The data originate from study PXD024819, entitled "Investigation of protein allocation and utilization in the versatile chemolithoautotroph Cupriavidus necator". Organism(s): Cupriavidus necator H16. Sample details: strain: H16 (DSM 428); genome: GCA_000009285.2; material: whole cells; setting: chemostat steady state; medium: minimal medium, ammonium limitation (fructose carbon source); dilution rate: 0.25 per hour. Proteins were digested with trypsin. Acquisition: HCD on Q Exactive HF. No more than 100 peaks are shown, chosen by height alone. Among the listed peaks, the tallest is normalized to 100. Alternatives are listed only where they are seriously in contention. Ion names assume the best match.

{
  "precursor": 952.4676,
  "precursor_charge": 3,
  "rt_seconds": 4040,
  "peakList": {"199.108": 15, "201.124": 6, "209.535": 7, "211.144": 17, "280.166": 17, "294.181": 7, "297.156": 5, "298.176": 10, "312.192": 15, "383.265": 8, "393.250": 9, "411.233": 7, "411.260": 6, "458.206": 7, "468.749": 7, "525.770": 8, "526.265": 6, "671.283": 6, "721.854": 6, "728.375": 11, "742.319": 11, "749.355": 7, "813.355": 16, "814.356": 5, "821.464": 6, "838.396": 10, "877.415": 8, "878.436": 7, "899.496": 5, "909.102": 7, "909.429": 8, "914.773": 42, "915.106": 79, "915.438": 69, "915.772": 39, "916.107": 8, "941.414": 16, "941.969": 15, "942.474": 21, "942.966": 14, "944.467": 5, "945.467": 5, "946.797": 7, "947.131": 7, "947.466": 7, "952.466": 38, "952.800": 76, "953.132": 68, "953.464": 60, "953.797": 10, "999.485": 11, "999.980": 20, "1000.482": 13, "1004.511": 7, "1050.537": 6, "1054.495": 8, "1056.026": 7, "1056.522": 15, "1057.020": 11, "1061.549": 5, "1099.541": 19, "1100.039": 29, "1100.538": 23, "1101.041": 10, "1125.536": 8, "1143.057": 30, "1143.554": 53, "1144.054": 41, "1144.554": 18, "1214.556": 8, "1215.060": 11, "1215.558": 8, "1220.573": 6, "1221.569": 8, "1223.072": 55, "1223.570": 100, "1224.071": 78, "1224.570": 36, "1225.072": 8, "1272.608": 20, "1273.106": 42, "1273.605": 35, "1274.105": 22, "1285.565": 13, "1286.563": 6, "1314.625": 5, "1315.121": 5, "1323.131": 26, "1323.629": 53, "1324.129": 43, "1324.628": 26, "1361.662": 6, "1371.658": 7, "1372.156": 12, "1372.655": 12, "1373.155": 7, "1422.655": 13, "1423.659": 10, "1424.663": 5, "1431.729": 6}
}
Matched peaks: 211.144 [b2], 280.166 [internal-PTV-H2O], 294.181 [b3-H2O], 298.176 [internal-PTV], 312.192 [b3], 383.265 [a4], 393.250 [b4-H2O], 411.233 [y6++], 411.260 [b4], 458.206 [internal-PTVC(cam)], 468.749 [y7++], 525.770 [y8++], 821.464 [y6], 914.773 [y23+++], 915.106 [y23+++ iso1], 915.438 [y23+++ iso2], 915.772 [y23+++ iso3], 941.969 [y15++], 942.474 [y15++ iso1], 952.466 [parent+++], 952.800 [parent+++ iso1], 953.132 [parent+++ iso2], 953.464 [parent+++ iso3], 999.485 [y16++], 999.980 [y16++ iso1], 1000.482 [y16++ iso2], 1050.537 [y8], 1056.026 [y17++], 1056.522 [y17++ iso1], 1057.020 [y17++ iso2], 1099.541 [y18++], 1100.039 [y18++ iso1], 1100.538 [y18++ iso2], 1101.041 [y18++ iso3], 1143.057 [y19++], 1143.554 [y19++ iso1], 1144.054 [y19++ iso2], 1144.554 [y19++ iso3], 1214.556 [y20-NH3++], 1215.060 [y20-NH3++ iso1], 1215.558 [y20-NH3++ iso2], 1223.072 [y20++], 1223.570 [y20++ iso1], 1224.071 [y20++ iso2], 1224.570 [y20++ iso3], 1272.608 [y21++], 1273.106 [y21++ iso1], 1273.605 [y21++ iso2], 1274.105 [y21++ iso3], 1314.625 [y22-NH3++], 1315.121 [y22-NH3++ iso1], 1323.131 [y22++], 1323.629 [y22++ iso1], 1324.129 [y22++ iso2], 1324.628 [y22++ iso3], 1371.658 [y23++], 1372.156 [y23++ iso1], 1372.655 [y23++ iso2], 1373.155 [y23++ iso3]
Top candidate: IPTVC(cam)SSLDQALEYLDNDREFLTR
Probability: 99%
Modified residues: carbamidomethylation on C5; Elemental formula: C123H195N33O43S; Precursor error: +0.1 ppm; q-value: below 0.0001; Source protein: Glutamine synthetase (glnA1, Q0K990); Position in protein: 410-433; Observed mass: 2854.381 Da; Stretches of unproven order: Q10-D16, R19-R24